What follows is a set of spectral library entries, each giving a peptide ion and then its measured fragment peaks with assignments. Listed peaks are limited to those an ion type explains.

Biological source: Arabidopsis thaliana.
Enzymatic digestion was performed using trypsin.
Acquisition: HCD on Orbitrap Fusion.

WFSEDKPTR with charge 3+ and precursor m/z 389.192
84.081:264 imm. K-NH3
120.081:525 imm. F
158.092:86 y1-NH3
159.092:577 imm. W
175.119:805 y1
187.113:94 y3++
276.167:154 y2
308.674:66 y5++
356.193:102 y3-NH3
364.191:120 y6-H2O++
373.220:999 y3
416.711:197 y7++
501.314:377 y4
616.341:235 y5
745.384:92 y6
832.413:175 y7
Match probability: 0.99

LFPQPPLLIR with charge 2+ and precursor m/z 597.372
86.096:61 imm. L/I
101.071:10 imm. Q
120.080:85 imm. F
175.119:31 y1
198.123:97 int. PQ-CO
226.118:394 int. PQ
233.165:135 a2
261.159:32 b2
306.216:28 y5++
354.742:294 y6++
401.287:11 y3
458.784:60 y8-NH3++
467.298:111 y8++
514.372:14 y4
534.363:11 int. PPLLI
540.828:15 y9++
611.424:80 y5
691.446:32 y6-NH3
708.476:999 y6
819.501:27 y7-NH3
836.535:42 y7
933.585:262 y8
Match probability: 0.99

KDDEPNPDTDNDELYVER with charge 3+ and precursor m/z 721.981
136.076:145 imm. Y
175.120:249 y1
212.104:225 int. PN
213.087:352 int. PD
304.163:247 y2
403.229:449 y3
429.159:229 int. PDTD
488.202:230 b4
566.294:999 y4
658.230:131 int. PDTDND
679.378:634 y5
682.267:327 b6-NH3
699.295:805 b6
733.327:232 y12++
790.411:146 y6-H2O
808.422:402 y6
911.376:192 b8
923.454:278 y7
1037.495:248 y8
1253.563:220 y10
1254.556:224 y10 isotope
Match probability: 0.99

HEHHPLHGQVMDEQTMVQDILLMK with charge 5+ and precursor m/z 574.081
110.071:147 imm. H
147.112:145 y1
227.175:95 int. IL
244.092:159 int. QD
245.076:154 int. DE
267.108:206 b2
278.153:266 y2
342.202:189 int. DIL
343.159:92 int. VQD
357.176:147 int. QDI
358.505:94 b9+++
386.157:215 b3-H2O
391.237:292 y3
391.528:123 b10+++
421.743:81 y7-H2O++
444.714:104 b7++
455.285:105 int. DILL
470.259:133 int. QDIL
473.225:85 b8++
473.550:394 b12+++
504.320:294 y4
516.566:411 b13+++
537.254:574 b9++
541.226:285 b4
559.252:117 b14+++
586.789:726 b10++
592.934:206 b15+++
617.405:166 y5
652.308:432 b11++
709.822:999 b12++
732.432:492 y6
751.359:120 b6
774.343:733 b13++
838.372:483 b14++
842.478:84 y7-H2O
843.465:312 y7-NH3
860.489:767 y7
879.890:383 b15-H2O++
888.423:94 b7
888.896:136 b15++
889.401:171 b15++ isotope
959.558:592 y8
1090.596:102 y9
Match probability: 0.99

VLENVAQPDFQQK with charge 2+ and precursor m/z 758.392
129.101:37 y1-H2O
147.113:58 y1
185.165:288 a2
186.123:48 int. NV-CO
213.160:199 b2
214.119:81 int. NV
243.135:40 int. LE
244.093:84 int. EN
257.159:34 y2-H2O
275.172:35 y2
297.157:42 int. AQP
325.150:58 int. ENV-H2O
342.202:66 b3
343.161:96 int. ENV
357.178:100 int. LEN
360.157:37 int. PDF
386.205:69 y3-NH3
456.247:217 b4
488.214:99 int. QPDF
527.319:58 a5
550.301:140 y4
555.320:77 b5
616.275:77 int. PDFQQ
762.379:999 y6
872.425:56 y7-H2O
873.415:190 y7-NH3
890.430:39 y7
944.451:39 y8-NH3
961.477:494 y8
1060.547:103 y9
1174.587:113 y10
1303.631:101 y11
Match probability: 0.99